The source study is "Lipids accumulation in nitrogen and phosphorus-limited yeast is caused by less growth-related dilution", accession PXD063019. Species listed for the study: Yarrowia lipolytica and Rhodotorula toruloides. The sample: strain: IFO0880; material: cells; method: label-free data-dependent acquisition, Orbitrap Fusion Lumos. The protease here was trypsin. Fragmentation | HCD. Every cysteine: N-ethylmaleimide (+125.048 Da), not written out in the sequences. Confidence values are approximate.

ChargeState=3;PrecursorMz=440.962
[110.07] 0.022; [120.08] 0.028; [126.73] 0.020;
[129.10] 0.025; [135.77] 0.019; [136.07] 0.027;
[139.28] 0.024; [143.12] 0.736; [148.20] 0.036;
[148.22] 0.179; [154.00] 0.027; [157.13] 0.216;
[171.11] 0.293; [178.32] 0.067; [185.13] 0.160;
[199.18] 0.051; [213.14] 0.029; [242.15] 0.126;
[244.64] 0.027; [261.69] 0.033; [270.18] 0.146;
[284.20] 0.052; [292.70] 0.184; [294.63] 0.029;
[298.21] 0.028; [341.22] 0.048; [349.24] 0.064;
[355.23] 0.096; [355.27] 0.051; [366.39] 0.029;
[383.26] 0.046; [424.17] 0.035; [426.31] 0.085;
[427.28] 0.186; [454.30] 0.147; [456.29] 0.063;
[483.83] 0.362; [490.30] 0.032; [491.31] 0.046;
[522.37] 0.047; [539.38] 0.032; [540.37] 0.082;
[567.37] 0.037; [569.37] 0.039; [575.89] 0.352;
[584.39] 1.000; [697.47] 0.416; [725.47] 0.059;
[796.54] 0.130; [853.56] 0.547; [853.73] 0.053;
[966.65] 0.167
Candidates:
1. AVALLGVLPAIRK - 99%
Monoisotopic mass: 1319.8653 Da
Matched intensity: 79%
Measured neutral mass: 1319.864 Da
Stretches of unproven order: A1-V2, P9-K13
Peak labels: {"y_5": 584.39, "y_5^2": 292.70, "y_6": 697.47, "y_6^2": 349.24, "y_7": 796.54, "y_8": 853.56, "y_8^2": 427.28, "y_9": 966.65, "y_9^2": 483.83, "y_10^2": 540.37, "y_11^2": 575.89, "b_2": 171.11, "b_3": 242.15, "b_4": 355.23, "y_1-18": 129.10, "y_11-17^2": 567.37, "a_2": 143.12, "internal AL-28": 157.13, "internal AL": 185.13, "internal LGV": 270.18, "internal VAL": 284.20}